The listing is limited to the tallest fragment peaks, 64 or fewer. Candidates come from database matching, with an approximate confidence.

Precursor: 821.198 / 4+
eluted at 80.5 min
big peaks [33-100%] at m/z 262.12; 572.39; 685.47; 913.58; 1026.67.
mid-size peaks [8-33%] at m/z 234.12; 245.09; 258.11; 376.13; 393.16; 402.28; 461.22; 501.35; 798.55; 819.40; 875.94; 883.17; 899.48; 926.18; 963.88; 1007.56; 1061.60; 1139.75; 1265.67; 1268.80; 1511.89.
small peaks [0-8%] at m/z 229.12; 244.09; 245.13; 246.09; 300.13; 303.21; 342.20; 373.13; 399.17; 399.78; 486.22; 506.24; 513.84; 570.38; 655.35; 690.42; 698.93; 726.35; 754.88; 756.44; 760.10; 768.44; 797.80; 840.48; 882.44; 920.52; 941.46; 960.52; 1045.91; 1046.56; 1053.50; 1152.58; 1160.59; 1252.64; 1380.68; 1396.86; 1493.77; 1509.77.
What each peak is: 229.12 int(LD); 234.12 a2; 244.09 int(DQ); 245.09 b2-NH3; 245.13 int(MI); 246.09 int(NM); 258.11 int(EQ); 262.12 b2; 303.21 y2; 342.20 int(ILD); 373.13 int(DQE); 376.13 b3-NH3; 393.16 b3; 399.17 int(PWD); 399.78 y7^2; 402.28 y3; 486.22 int(LDQE); 501.35 y4; 506.24 b4; 513.84 y9^2; 570.38 y10^2; 572.39 y5; 685.47 y6; 690.42 y12-NH3^2; 698.93 y12^2; 726.35 int(PWDVLD); 756.44 y13^2; 760.10 y19^3; 797.80 y20^3; 798.55 y7; 840.48 y21^3; 883.17 y22^3; 913.58 y8; 926.18 y23^3; 963.88 y24^3; 1007.56 y25^3; 1026.67 y9; 1061.60 y18^2; 1139.75 y10; 1160.59 b9; 1268.80 y11; 1396.86 y12
Hits:
1. FNMIEQQIRPWDVLDQEILDLLAVVKR, 0.99
Mods: none
Calculated monoisotopic mass: 3280.7642 Da
Matched intensity: 81%
Backbone bonds with an ion: 20 of 26
Observed mass: 3280.763 Da
Residues whose order the peaks leave open: F1-N2, P10-L14, K26-R27

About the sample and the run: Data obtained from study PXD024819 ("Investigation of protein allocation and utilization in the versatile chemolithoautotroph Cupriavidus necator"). The material is from Cupriavidus necator H16. The study asks how the chemolithoautotroph Cupriavidus necator H16 allocates its proteome across growth conditions. Cells were grown in chemostats limited by fructose, formate, succinate or ammonium, with the dilution (growth) rate raised stepwise from 0.05 to 0.25 per hour. Steady-state proteomes were quantified label-free and used to constrain a resource balance analysis model. The sample was digested using trypsin. How were the spectra acquired? On Q Exactive HF, using HCD.